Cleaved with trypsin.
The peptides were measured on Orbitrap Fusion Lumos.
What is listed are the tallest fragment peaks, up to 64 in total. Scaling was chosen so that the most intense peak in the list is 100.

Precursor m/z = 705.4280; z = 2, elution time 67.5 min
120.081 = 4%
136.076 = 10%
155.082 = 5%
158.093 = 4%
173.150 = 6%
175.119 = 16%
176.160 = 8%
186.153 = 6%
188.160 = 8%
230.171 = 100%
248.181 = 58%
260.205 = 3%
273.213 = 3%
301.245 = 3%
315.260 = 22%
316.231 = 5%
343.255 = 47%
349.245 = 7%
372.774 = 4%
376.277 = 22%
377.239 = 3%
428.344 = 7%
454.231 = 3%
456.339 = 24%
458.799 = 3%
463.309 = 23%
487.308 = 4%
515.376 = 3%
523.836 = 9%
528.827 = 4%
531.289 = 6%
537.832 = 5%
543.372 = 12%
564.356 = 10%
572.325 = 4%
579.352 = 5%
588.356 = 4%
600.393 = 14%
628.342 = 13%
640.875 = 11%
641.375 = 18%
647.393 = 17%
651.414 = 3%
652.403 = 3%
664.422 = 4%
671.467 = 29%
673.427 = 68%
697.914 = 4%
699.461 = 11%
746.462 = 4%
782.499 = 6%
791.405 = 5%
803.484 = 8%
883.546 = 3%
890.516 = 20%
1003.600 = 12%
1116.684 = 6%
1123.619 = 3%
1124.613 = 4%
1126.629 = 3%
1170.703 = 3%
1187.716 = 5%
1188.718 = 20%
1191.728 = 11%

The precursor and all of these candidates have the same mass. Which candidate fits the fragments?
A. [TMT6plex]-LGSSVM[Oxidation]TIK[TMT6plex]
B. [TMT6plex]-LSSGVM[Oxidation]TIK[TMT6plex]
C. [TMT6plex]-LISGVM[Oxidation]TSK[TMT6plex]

The answer is C. The b and y ions that match come to 3 for A, 2 for B and 8 for C.

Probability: 99%
Annotated peaks: cleaved tag at 230.171, a1 at 315.260, b1 at 343.255, y1 at 376.277, a2 at 428.344, b2 at 456.339, y2 at 463.309, a3 at 515.376, b3 at 543.372, y3 at 564.356, b4 at 600.393, y4-CH4SO at 647.393, a5 at 671.467, precursor-CH4SO^2 at 673.427, b5 at 699.461, y5-CH4SO at 746.462, b6-CH4SO at 782.499, y6-CH4SO at 803.484, b7-CH4SO at 883.546, y7-CH4SO at 890.516, y8-CH4SO at 1003.600